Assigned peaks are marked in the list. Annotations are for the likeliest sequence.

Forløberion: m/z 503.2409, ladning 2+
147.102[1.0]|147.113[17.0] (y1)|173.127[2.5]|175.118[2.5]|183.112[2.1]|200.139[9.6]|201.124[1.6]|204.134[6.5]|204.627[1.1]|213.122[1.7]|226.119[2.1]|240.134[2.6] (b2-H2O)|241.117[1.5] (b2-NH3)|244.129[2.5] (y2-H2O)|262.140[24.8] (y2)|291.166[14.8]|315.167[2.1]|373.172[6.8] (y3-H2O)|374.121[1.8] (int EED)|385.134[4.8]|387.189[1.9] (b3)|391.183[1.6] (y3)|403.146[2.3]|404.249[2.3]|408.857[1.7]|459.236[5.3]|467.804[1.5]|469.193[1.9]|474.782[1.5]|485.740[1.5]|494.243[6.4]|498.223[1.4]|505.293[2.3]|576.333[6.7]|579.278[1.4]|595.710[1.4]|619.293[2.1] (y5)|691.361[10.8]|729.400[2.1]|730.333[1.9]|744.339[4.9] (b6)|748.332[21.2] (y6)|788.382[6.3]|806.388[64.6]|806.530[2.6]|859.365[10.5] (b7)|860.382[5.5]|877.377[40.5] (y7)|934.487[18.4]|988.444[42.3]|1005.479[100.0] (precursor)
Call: KEEDLEDK
How sure: 99%
Other contenders: nothing close
Calculated mass: 1004.4662 Da | Precursor mass error: +1.0 ppm | Cleavages seen: 6 of 7 | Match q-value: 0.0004 | Protein: Heat shock protein 105 kDa (HSPH1, Q92598) | Species: Homo sapiens | Neutral mass: 1004.467 Da | Stretches of unproven order: D4-L5

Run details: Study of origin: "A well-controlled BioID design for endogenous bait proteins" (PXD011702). This sample is of Homo sapiens origin. HCT116 cells, doxorubicin 1 µM and biotin 50 µM for 24 h, RIPA lysis, streptavidin bead enrichment of biotinylated proteins, on-bead trypsin digestion, label-free LC-MS/MS on Q Exactive (HCD). Sample conditions: strain: HCT116; material: cells; treatment: doxorubicin and biotin; dose: doxorubicin 1 µM; biotin 50 µM; time: 24 h; medium: McCoy's 5A with dialyzed FBS; extract: streptavidin enrichment of biotinylated proteins. The protease used was trypsin. The data come from Q Exactive. Fragments with a clear isotope pattern were recalculated as singly charged ions.